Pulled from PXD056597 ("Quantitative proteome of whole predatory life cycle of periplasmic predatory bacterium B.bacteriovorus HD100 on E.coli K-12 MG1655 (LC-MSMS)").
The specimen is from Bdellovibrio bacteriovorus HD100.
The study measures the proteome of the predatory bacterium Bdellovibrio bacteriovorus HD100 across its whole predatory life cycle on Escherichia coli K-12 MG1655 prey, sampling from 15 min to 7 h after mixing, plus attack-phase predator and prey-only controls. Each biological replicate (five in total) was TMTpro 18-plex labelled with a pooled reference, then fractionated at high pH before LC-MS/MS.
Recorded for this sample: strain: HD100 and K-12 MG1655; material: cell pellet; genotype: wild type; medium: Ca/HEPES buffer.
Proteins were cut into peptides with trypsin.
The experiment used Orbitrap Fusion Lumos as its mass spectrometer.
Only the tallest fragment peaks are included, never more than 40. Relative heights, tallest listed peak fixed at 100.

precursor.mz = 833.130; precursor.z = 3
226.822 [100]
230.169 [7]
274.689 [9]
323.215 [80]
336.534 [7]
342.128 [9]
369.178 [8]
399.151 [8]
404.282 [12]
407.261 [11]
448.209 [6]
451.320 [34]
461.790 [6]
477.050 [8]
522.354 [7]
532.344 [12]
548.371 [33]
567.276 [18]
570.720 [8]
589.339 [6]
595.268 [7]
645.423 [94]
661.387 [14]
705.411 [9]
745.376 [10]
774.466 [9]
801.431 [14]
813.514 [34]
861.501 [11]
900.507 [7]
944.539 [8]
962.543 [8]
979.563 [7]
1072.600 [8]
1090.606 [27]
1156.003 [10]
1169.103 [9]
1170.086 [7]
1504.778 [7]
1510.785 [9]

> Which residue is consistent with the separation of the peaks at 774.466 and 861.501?
Measured gap 87.035 versus residue mass 87.032: a match to serine (S).

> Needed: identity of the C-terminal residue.
Residue: lysine (K).

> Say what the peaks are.
451.320 -> y1 | 548.371 -> y2 | 274.689 -> y2 2+ | 645.423 -> y3 | 323.215 -> y3 2+ | 813.514 -> y5 | 407.261 -> y5 2+ | 532.344 -> b2 | 661.387 -> b3 | 774.466 -> b4 | 861.501 -> b5 | 962.543 -> b6 | 1090.606 -> b7 | 944.539 -> b6-H2O | 1072.600 -> b7-H2O | 342.128 -> int. PED | 369.178 -> int. DGPV | 399.151 -> int. PEDG | 595.268 -> int. PEDGPV

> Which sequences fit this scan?
[+304.2071]-LNELSTQPEDGPVPAPPK[+304.2071] (99%)

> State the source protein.
Uncharacterized protein (Bd3284, Q6MI85), residues 22 to 39.

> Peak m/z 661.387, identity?
m/z 661.387 represents b3, namely the first 3 residues (LNE), charge 1+.

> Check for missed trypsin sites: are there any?
The peptide contains none.